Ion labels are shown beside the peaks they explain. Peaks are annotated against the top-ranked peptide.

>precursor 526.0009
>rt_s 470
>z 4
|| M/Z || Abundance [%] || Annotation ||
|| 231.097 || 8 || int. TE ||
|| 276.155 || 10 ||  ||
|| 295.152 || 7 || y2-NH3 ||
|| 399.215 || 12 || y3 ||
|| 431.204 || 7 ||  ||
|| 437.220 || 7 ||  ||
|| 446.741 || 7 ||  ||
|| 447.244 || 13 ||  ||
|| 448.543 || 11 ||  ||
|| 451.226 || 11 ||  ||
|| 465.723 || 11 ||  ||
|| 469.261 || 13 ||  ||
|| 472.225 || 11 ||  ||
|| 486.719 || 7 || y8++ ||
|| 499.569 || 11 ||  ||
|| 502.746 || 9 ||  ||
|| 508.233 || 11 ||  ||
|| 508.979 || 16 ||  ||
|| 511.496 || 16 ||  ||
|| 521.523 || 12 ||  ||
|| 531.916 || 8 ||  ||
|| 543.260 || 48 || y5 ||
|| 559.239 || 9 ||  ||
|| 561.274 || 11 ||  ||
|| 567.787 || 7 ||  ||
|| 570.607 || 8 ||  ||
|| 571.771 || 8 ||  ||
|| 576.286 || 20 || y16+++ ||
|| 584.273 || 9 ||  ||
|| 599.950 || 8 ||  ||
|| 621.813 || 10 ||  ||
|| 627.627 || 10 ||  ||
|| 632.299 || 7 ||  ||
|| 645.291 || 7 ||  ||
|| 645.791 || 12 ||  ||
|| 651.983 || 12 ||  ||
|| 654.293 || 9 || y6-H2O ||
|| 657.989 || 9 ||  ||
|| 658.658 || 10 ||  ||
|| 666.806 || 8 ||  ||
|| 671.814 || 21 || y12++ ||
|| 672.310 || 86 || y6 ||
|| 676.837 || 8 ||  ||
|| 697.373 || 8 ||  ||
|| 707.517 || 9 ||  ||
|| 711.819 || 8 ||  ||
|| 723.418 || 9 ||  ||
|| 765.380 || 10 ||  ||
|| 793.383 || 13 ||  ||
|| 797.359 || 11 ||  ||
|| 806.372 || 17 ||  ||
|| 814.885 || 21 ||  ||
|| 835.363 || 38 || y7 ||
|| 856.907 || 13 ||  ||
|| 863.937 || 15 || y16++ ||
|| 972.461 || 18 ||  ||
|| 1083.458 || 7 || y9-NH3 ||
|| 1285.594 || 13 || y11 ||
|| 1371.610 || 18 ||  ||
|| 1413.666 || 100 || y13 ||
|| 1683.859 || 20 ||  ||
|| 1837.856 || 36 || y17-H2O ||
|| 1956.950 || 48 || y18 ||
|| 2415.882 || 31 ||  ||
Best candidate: SGTEVGR(cit)AGKGQHYEGSSHR [low]; else SGTEVGRAGKGQHYEGSSHR via the M+1 peak [very low]; else SGTEVGRAGKGQ(deam)HYEGSSHR [very low]
Source protein: Cornulin (CRNN, Q9UBG3) | Residues: 119-138 | Protein's organism: Homo sapiens | Precursor neutral mass: 2099.974 Da

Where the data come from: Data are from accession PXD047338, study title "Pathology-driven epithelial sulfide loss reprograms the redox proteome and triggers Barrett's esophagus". Biological source: Homo sapiens. The protease used was trypsin. Acquisition was done on timsTOF Pro 2.